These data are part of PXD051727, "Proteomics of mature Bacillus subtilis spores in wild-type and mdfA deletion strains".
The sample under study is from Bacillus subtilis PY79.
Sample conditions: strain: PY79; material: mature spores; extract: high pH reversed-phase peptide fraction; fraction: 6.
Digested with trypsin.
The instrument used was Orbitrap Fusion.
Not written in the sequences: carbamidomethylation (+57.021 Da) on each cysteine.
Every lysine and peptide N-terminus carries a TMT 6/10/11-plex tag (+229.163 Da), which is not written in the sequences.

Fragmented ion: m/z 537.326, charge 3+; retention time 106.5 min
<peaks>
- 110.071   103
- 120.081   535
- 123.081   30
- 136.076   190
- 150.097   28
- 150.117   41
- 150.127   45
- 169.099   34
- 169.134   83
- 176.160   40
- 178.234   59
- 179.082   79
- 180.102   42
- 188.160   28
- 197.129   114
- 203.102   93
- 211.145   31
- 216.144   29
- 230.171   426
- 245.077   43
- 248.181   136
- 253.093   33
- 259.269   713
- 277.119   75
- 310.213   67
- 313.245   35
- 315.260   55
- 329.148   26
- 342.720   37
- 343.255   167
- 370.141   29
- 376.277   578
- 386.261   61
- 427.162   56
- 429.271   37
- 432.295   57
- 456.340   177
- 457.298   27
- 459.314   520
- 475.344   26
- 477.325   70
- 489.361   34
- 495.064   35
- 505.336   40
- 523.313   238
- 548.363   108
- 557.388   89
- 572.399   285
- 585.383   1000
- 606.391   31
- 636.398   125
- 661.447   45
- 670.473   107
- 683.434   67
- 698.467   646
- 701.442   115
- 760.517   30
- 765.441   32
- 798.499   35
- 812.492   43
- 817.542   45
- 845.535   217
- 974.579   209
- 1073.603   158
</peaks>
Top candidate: LLEIFELM[+15.9949]K
Conf.: 99%
PTMs: oxidation on M8 | Calculated monoisotopic mass: 1608.9566 Da | Matched intensity: 64% | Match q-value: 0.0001 | From protein: Probable RNA methyltransferase YabB (yabB, P37543) | Protein positions: 177-185 | Species: Bacillus subtilis | Precursor neutral mass: 1608.956 Da | Order not shown by the fragments: none
Peak labels: {"immonium F": 120.081, "cleaved tag": 230.171, "int FE": 277.119, "a1": 315.260, "b1": 343.255, "y1": 376.277, "b2": 456.340, "y2-64": 459.314, "y2": 523.313, "a3": 557.388, "y3-64": 572.399, "b3": 585.383, "y3": 636.398, "a4": 670.473, "b4": 698.467, "y4-64": 701.442, "y4": 765.441, "a5": 817.542, "b5": 845.535, "b6": 974.579}